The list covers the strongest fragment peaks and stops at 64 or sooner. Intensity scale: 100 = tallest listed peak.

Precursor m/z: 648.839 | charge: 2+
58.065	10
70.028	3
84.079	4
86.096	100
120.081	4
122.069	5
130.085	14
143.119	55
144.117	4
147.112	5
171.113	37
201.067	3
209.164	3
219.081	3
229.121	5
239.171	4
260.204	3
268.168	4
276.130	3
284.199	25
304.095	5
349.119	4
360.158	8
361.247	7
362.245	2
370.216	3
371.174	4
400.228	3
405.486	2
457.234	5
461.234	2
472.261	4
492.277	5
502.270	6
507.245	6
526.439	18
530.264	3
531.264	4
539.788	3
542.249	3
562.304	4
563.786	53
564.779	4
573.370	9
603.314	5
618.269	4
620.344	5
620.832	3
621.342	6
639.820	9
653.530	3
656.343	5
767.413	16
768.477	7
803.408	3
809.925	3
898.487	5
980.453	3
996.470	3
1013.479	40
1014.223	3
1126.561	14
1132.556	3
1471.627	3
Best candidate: GILN[Deamidated]MFQMTIK - 95%
Modified residues: deamidation on N4 | Bonds covered: 7 of 10 | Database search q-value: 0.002 | Stretches of unproven order: G1-I2, N4-M5, T9-I10
Interpreted peaks: 86.096 = imm L/I, 120.081 = imm F, 130.085 = y1-NH3, 143.119 = a2, 147.112 = y1, 171.113 = b2, 284.199 = b3, 360.158 = internal LN[Deamidated]M, 361.247 = y3, 492.277 = y4, 502.270 = a5, 507.245 = y8++, 530.264 = b5, 563.786 = y9++, 603.314 = y5-NH3, 620.344 = y5, 767.413 = y6, 1013.479 = y8, 1126.561 = y9, 1132.556 = b10-H2O

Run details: enzyme=trypsin. The fragments were produced by CID.